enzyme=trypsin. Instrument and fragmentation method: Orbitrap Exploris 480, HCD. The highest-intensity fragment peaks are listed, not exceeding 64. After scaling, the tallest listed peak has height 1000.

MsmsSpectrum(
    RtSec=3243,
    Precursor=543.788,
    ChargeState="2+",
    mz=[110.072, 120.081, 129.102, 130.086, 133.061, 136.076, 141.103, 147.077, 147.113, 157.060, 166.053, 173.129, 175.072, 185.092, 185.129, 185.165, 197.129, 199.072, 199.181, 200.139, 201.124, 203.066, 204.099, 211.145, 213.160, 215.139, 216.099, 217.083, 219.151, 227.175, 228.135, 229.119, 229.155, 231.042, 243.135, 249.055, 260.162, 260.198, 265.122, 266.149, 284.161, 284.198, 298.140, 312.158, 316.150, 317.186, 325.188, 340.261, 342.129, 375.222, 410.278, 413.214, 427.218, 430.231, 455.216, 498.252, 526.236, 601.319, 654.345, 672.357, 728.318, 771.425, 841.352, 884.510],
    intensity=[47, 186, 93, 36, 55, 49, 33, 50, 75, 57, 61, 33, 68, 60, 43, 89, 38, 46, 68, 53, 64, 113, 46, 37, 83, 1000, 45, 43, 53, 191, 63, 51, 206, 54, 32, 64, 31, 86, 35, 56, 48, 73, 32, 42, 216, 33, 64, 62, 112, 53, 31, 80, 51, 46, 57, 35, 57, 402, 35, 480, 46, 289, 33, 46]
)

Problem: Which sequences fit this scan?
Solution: SDIVAPEDLK [99%]

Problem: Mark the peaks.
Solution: y_1-H2O at 129.102 | y_1-NH3 at 130.086 | y_1 at 147.113 | a_2 at 175.072 | b_2 at 203.066 | y_2 at 260.198 | internal IVA at 284.198 | b_3-H2O at 298.140 | b_3 at 316.150 | internal PED at 342.129 | y_3 at 375.222 | internal PEDL at 455.216 | y_5 at 601.319 | y_6-H2O at 654.345 | y_6 at 672.357 | y_7 at 771.425 | y_8 at 884.510

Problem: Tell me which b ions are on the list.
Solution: b2 and b3.

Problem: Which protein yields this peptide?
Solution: Mitochondrial fission 1 protein (fis1, A0A2R8Q8G0), residues 6 to 15.